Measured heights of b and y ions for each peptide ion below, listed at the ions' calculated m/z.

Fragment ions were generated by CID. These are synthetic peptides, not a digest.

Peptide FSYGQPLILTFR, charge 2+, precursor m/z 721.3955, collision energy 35
BEGIN PEAKS
235.108 1 (b2+)
322.187 3 (y2+)
398.171 4 (b3+)
423.235 13 (y3+)
455.193 2 (b4+)
494.303 7 (y8++)
522.814 1 (y9++)
536.319 27 (y4+)
583.251 36 (b5+)
604.345 17 (y10++)
647.861 4 (y11++)
649.403 8 (y5+)
680.304 5 (b6+)
762.487 2 (y6+)
793.388 3 (b7+)
859.540 100 (y7+)
906.472 16 (b8+)
987.599 8 (y8+)
1019.556 7 (b9+)
1044.620 14 (y9+)
1120.604 3 (b10+)
1207.683 5 (y10+)
1294.715 2 (y11+)
END PEAKS

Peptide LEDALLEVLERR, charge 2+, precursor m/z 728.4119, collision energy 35
BEGIN PEAKS
243.134 4 (b2+)
331.220 15 (y2+)
358.161 5 (b3+)
401.233 3 (y6++)
429.198 4 (b4+)
457.775 5 (y7++)
460.263 1 (y3+)
514.317 7 (y8++)
542.282 7 (b5+)
549.835 100 (y9++)
573.347 3 (y4+)
607.349 43 (y10++)
641.356 2 (b11++)
655.366 15 (b6+)
671.870 9 (y11++)
672.415 18 (y5+)
784.409 17 (b7+)
801.458 4 (y6+)
883.477 7 (b8+)
914.542 6 (y7+)
996.561 3 (b9+)
1027.626 2 (y8+)
1125.604 3 (b10+)
1213.690 1 (y10+)
1281.705 13 (b11+)
END PEAKS

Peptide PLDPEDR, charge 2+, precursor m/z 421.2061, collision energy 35
BEGIN PEAKS
175.119 9 (y1+)
211.144 25 (b2+)
258.624 1 (y4++)
290.146 20 (y2+)
316.138 1 (y5++)
326.171 63 (b3+)
372.680 2 (y6++)
516.241 100 (y4+)
552.266 12 (b5+)
631.268 98 (y5+)
667.293 7 (b6+)
744.352 17 (y6+)
END PEAKS

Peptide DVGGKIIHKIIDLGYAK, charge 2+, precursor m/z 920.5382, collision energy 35
BEGIN PEAKS
329.146 5 (b4+)
381.213 5 (y3+)
410.737 4 (b8++)
438.235 11 (y4+)
446.761 2 (y8++)
457.241 6 (b5+)
510.808 4 (y9++)
531.327 6 (b10++)
551.319 59 (y5+)
570.325 17 (b6+)
579.338 5 (y10++)
587.869 4 (b11++)
635.880 7 (y11++)
645.382 2 (b12++)
666.346 24 (y6+)
683.409 15 (b7+)
692.422 7 (y12++)
701.924 4 (b13++)
730.435 9 (b14++)
756.469 12 (y13++)
779.430 20 (y7+)
784.980 9 (y14++)
811.967 24 (b15++)
813.490 30 (y15++)
820.468 30 (b8+)
847.485 51 (b16++)
863.025 100 (y16++)
892.514 60 (y8+)
948.562 12 (b9+)
1020.609 29 (y9+)
1061.647 17 (b10+)
1157.668 45 (y10+)
1174.731 20 (b11+)
1270.752 23 (y11+)
1289.758 59 (b12+)
1383.836 18 (y12+)
1402.842 15 (b13+)
1459.863 4 (b14+)
1511.931 2 (y13+)
1622.927 4 (b15+)
1693.964 4 (b16+)
END PEAKS

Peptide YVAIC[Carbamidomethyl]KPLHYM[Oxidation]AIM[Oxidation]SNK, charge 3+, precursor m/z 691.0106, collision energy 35
BEGIN PEAKS
263.139 15 (b2+)
334.176 15 (b3+)
348.188 3 (y3+)
447.260 4 (b4+)
495.223 8 (y4+)
541.794 1 (b9++)
563.755 3 (y9++)
607.291 4 (b5+)
608.307 16 (y5+)
620.297 3 (y10++)
623.326 4 (b10++)
668.823 10 (y11++)
679.344 11 (y6+)
732.362 3 (b12++)
732.871 15 (y12++)
735.386 3 (b6+)
788.904 1 (b13++)
812.886 52 (y13++)
826.380 5 (y7+)
832.439 3 (b7+)
862.422 4 (b14++)
869.428 32 (y14++)
904.946 100 (y15++)
905.938 62 (b15++)
945.523 1 (b8+)
954.481 3 (y16++)
962.960 3 (b16++)
989.443 4 (y8+)
1082.582 3 (b9+)
1336.639 3 (y11+)
END PEAKS

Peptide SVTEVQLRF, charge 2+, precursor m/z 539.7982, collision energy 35
BEGIN PEAKS
166.086 8 (y1+)
187.108 7 (b2+)
288.155 3 (b3+)
322.187 12 (y2+)
417.198 3 (b4+)
435.271 9 (y3+)
446.748 31 (y7++)
457.259 100 (b8++)
516.266 9 (b5+)
563.330 15 (y4+)
644.325 4 (b6+)
662.398 10 (y5+)
757.409 6 (b7+)
791.441 6 (y6+)
892.489 26 (y7+)
913.510 34 (b8+)
END PEAKS

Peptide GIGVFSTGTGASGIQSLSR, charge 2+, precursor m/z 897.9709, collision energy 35
BEGIN PEAKS
262.151 5 (y2+)
327.203 5 (b4+)
375.235 7 (y3+)
459.754 2 (y9++)
462.267 32 (y4+)
474.271 11 (b5+)
538.788 2 (y11++)
561.303 6 (b6+)
567.299 1 (y12++)
590.326 44 (y5+)
617.823 2 (y13++)
661.339 4 (y14++)
662.351 7 (b7+)
703.410 11 (y6+)
719.372 4 (b8+)
734.873 21 (y15++)
760.431 59 (y7+)
784.407 18 (y16++)
812.918 14 (y17++)
820.420 8 (b9+)
847.463 89 (y8+)
869.460 3 (y18++)
877.441 5 (b10+)
918.500 34 (y9+)
948.479 8 (b11+)
975.522 93 (y10+)
1035.510 11 (b12+)
1076.569 44 (y11+)
1092.532 2 (b13+)
1133.591 100 (y12+)
1205.616 11 (b14+)
1234.639 52 (y13+)
1321.671 70 (y14+)
1333.675 12 (b15+)
1420.707 3 (b16+)
1468.739 51 (y15+)
1533.791 7 (b17+)
1620.823 5 (b18+)
1624.829 1 (y17+)
END PEAKS

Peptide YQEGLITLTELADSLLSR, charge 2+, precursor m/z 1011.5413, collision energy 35
BEGIN PEAKS
292.129 4 (b2+)
375.235 7 (y3+)
421.172 8 (b3+)
478.193 5 (b4+)
488.319 9 (y4+)
502.275 1 (y9++)
552.798 5 (y10++)
575.351 25 (y5+)
591.277 6 (b5+)
609.340 4 (y11++)
659.864 2 (y12++)
690.378 35 (y6+)
704.361 21 (b6+)
716.406 13 (y13++)
761.415 42 (y7+)
772.948 9 (y14++)
801.459 11 (y15++)
805.409 15 (b7+)
865.980 24 (y16++)
874.499 45 (y8+)
918.493 30 (b8+)
930.010 6 (y17++)
1003.542 23 (y9+)
1019.541 6 (b9+)
1104.589 69 (y10+)
1148.583 10 (b10+)
1217.674 28 (y11+)
1261.667 14 (b11+)
1318.721 100 (y12+)
1332.705 10 (b12+)
1431.805 35 (y13+)
1447.731 5 (b13+)
1534.764 4 (b14+)
1544.889 2 (y14+)
1601.911 14 (y15+)
1647.848 1 (b15+)
1730.953 9 (y16+)
1760.932 6 (b16+)
END PEAKS

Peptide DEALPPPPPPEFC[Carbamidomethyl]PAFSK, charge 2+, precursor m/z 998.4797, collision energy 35
BEGIN PEAKS
687.332 8 (y12++)
735.858 2 (y13++)
784.384 100 (y14++)
1373.656 1 (y12+)
1470.709 2 (y13+)
1567.761 2 (y14+)
END PEAKS

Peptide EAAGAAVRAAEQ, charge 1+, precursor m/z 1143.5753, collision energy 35
BEGIN PEAKS
471.220 2 (b6+)
570.288 1 (b7+)
574.294 2 (y5+)
673.363 1 (y6+)
726.389 12 (b8+)
744.400 2 (y7+)
797.426 3 (b9+)
815.437 5 (y8+)
868.464 16 (b10+)
872.458 6 (y9+)
943.496 6 (y10+)
997.506 100 (b11+)
1014.533 49 (y11+)
END PEAKS

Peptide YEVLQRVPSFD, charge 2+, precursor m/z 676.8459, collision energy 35
BEGIN PEAKS
281.113 5 (y2+)
293.113 9 (b2+)
368.145 1 (y3+)
392.182 7 (b3+)
465.198 69 (y4+)
493.277 2 (b8++)
505.266 3 (b4+)
530.793 5 (y9++)
536.793 3 (b9++)
564.266 9 (y5+)
610.327 21 (b10++)
633.324 5 (b5+)
720.367 12 (y6+)
789.425 11 (b6+)
848.426 12 (y7+)
888.494 100 (b7+)
961.510 11 (y8+)
1060.579 10 (y9+)
1072.579 5 (b9+)
END PEAKS

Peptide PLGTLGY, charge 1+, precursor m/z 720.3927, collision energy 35
BEGIN PEAKS
211.144 7 (b2+)
239.103 5 (y2+)
268.166 35 (b3+)
352.187 15 (y3+)
369.213 67 (b4+)
453.234 7 (y4+)
482.297 100 (b5+)
510.256 27 (y5+)
539.319 56 (b6+)
623.340 13 (y6+)
END PEAKS

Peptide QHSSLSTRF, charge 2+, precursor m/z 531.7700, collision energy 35
BEGIN PEAKS
423.235 25 (y3+)
440.189 75 (b4+)
449.230 25 (b8++)
510.267 75 (y4+)
797.415 100 (y7+)
END PEAKS

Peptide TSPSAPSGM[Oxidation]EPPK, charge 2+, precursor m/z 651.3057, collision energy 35
BEGIN PEAKS
341.218 2 (y3+)
444.209 5 (b5+)
557.266 100 (y11++)
600.782 1 (y12++)
858.403 25 (y8+)
929.440 2 (y9+)
961.393 1 (b10+)
1113.525 2 (y11+)
END PEAKS